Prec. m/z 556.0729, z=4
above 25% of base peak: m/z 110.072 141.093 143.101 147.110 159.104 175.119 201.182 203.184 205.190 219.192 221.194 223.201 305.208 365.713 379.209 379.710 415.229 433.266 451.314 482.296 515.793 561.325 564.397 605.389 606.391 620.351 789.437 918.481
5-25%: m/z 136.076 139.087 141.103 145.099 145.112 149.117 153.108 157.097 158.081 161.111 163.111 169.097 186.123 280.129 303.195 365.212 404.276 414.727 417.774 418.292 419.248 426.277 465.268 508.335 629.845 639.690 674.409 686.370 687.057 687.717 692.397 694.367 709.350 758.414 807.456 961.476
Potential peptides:
1) (itraq8)-NK(itraq8)YEDEINK(itraq8)R	90%
Chemical formula: C76[13C]21H161N26[15N]3O29 | Theoretical neutral mass: 2220.2631 Da | Cleavages seen: 5 of 9 | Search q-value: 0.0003
Ions assigned: 136.08 -> imm(Y); 175.12 -> y1; 417.77 -> y4^2; 419.25 -> b1; 426.28 -> b2^2; 482.30 -> y5^2; 629.85 -> b5^2; 694.37 -> b6^2

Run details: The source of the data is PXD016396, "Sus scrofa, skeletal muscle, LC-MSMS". Taxon: Sus scrofa domesticus. Muscle lysed in SDS/urea buffer with PMSF, reduced with TCEP, alkylated with iodoacetamide, trypsin digested, iTRAQ 8-plex labelled, pooled and fractionated; nano-LC-MS/MS on an Orbitrap instrument. Sample details: run type: fraction series; strain: Duroc x Landrace x Large White crossbred; material: longissimus dorsi skeletal muscle; multiplexed diets: control (1.31% lysine), lysine deficiency (0.83% lysine), lysine rescue, pooled reference; fraction: 8. Digestion protease: trypsin. Instrument used: Orbitrap Fusion. Fragmentation used: HCD.